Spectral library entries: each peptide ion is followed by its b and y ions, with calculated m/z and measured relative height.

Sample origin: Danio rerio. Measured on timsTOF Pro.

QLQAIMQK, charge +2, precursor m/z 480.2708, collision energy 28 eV
242.150  12 [b(2)]; 275.171  34 [y(2)]; 370.208  22 [b(3)]; 406.212  97 [y(3)]; 441.246  20 [b(4)]; 519.296  25 [y(4)]; 590.333  100 [y(5)]; 718.392  48 [y(6)]
813.429  19 [b(7)]; 831.476  12 [y(7)]

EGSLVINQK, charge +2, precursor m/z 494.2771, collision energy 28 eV
274.103  9 [b(3)]; 275.171  15 [y(2)]; 387.187  16 [b(4)]; 389.214  52 [y(3)]; 486.256  7 [b(5)]; 502.298  100 [y(4)]; 599.340  12 [b(6)]; 601.367  26 [y(5)]
713.383  17 [b(7)]; 714.451  19 [y(6)]; 801.483  17 [y(7)]; 858.504  3 [y(8)]

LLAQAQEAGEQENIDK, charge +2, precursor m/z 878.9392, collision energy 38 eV
227.175  26 [b(2)]; 262.140  32 [y(2)]; 298.213  47 [b(3)]; 375.224  100 [y(3)]; 426.271  12 [b(4)]; 489.267  28 [y(4)]; 497.308  57 [b(5)]; 618.309  46 [y(5)]
625.367  24 [b(6)]; 746.368  40 [y(6)]; 754.409  49 [b(7)]; 825.446  28 [b(8)]; 875.411  9 [y(7)]; 882.468  38 [b(9)]; 932.432  31 [y(8)]; 1003.469  23 [y(9)]
1011.511  52 [b(10)]; 1132.512  9 [y(10)]; 1260.570  18 [y(11)]; 1331.607  52 [y(12)]

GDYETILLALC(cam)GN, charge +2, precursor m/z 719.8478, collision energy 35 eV
336.119  65 [b(3)]; 350.113  100 [y(3)]; 463.197  80 [y(4)]; 465.162  82 [b(4)]; 534.234  57 [y(5)]; 566.209  11 [b(5)]; 647.318  56 [y(6)]; 679.293  39 [b(6)]
760.402  11 [y(7)]; 792.377  30 [b(7)]; 905.461  50 [b(8)]; 976.499  44 [b(9)]

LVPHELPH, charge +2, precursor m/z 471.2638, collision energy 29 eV
213.160  24 [b(2)]; 253.130  100 [y(2)]; 366.214  45 [y(3)]; 447.271  61 [b(4)]; 495.256  83 [y(4)]; 576.314  49 [b(5)]; 632.315  71 [y(5)]; 689.398  33 [b(6)]
729.368  70 [y(6)]; 786.451  25 [b(7)]; 828.436  11 [y(7)]

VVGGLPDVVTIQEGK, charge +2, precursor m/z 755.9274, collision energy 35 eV
313.187  55 [b(4)]; 333.177  13 [y(3)]; 426.271  58 [b(5)]; 461.235  54 [y(4)]; 523.324  12 [b(6)]; 574.320  35 [y(5)]; 638.351  28 [b(7)]; 675.367  79 [y(6)]
737.419  23 [b(8)]; 774.436  28 [y(7)]; 836.488  32 [b(9)]; 873.504  46 [y(8)]; 988.531  12 [y(9)]; 1085.584  100 [y(10)]; 1198.668  12 [y(11)]; 1255.689  41 [y(12)]
1312.711  86 [y(13)]

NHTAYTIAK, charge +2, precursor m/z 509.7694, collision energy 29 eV
218.150  19 [y(2)]; 252.109  65 [b(2)]; 331.234  35 [y(3)]; 353.157  62 [b(3)]; 424.194  48 [b(4)]; 432.282  14 [y(4)]; 587.257  100 [b(5)]; 595.345  38 [y(5)]
666.382  52 [y(6)]; 688.305  63 [b(6)]; 767.430  15 [y(7)]; 801.389  36 [b(7)]; 872.426  29 [b(8)]; 904.489  24 [y(8)]